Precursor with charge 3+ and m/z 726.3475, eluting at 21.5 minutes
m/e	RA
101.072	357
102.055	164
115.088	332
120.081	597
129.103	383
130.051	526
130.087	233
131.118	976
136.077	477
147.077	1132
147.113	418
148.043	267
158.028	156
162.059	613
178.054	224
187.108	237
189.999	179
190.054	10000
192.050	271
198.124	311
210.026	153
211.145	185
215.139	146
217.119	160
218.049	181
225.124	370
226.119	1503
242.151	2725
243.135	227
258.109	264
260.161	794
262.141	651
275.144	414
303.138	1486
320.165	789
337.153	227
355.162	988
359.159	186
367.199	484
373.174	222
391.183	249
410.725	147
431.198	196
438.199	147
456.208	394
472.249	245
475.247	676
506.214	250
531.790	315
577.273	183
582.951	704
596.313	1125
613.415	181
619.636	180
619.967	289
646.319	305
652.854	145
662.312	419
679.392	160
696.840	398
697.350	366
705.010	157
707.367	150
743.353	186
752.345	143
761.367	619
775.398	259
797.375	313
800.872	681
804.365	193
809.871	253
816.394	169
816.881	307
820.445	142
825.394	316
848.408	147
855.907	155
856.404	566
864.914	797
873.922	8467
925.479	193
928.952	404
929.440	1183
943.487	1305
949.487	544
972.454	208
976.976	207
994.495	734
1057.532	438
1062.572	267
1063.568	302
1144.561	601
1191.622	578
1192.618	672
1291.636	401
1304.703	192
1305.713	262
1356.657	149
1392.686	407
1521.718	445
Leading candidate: [Acetyl]-M[Oxidation]LQPQETFSNPALRDEDK
Probability: 99%
Other possibilities: n/a
Formula: C92H145N25O34S
Calculated mass: 2176.0106 Da
Precursor mass error: +4.6 ppm
Bonds covered: 16 of 17
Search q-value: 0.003
Protein match: Cilia- and flagella-associated protein 276 (Cfap276, Q9DAD0)
Location: 1-18
Protein's organism: Mus musculus
Observed mass: 2176.021 Da
Ion assignments:
- imm. Q, 101.072
- imm. E, 102.055
- imm. F, 120.081
- y1-H2O, 129.103
- y1-NH3, 130.087
- y1, 147.113
- a1, 162.059
- b1, 190.054
- QP-CO internal, 198.124
- QP internal, 226.119
- LQ internal, 242.151
- QE internal, 258.109
- y2, 262.141
- a2, 275.144
- b2, 303.138
- PQE-H2O internal, 337.153
- PQE internal, 355.162
- QET internal, 359.159
- b3-CH4SO, 367.199
- y3-H2O, 373.174
- y3, 391.183
- b3, 431.198
- PQET internal, 456.208
- y8(2+), 472.249
- y4, 506.214
- y15(3+), 582.951
- y11(2+), 646.319
- y5, 662.312
- y12(2+), 696.840
- precursor-CH4SO(3+), 705.010
- y13(2+), 761.367
- y6, 775.398
- y14-H2O(2+), 816.394
- y14-NH3(2+), 816.881
- y14(2+), 825.394
- y15-H2O(2+), 864.914
- y15(2+), 873.922
- y8-H2O, 925.479
- y16-H2O(2+), 928.952
- y16-NH3(2+), 929.440
- y8, 943.487
- y17(2+), 994.495
- y9, 1057.532
- y10, 1144.561
- y11, 1291.636
- y12, 1392.686
- y13, 1521.718

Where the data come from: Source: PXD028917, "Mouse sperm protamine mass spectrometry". Biological source: Mus musculus. The study looks for post-translational modifications on mouse protamine 1 to begin to understand the role of conserved non-arginine residues in sperm DNA compaction. Acid-extracted sperm protein was gel-separated, and the protamine band was digested with three different proteases, each analysed separately by LC-MS/MS. Acid-extracted sperm protein, SDS-PAGE; P1/P2 band excised, reduced, alkylated, digested with trypsin, chymotrypsin or Lys-C; nanoLC C18 on Q Exactive, data-dependent top-15, Orbitrap MS/MS. Recorded for this sample: material: sperm; extract: acid-extracted protein, gel band of protamine 1 and 2. enzyme=trypsin. Mass spectrometer: Q Exactive.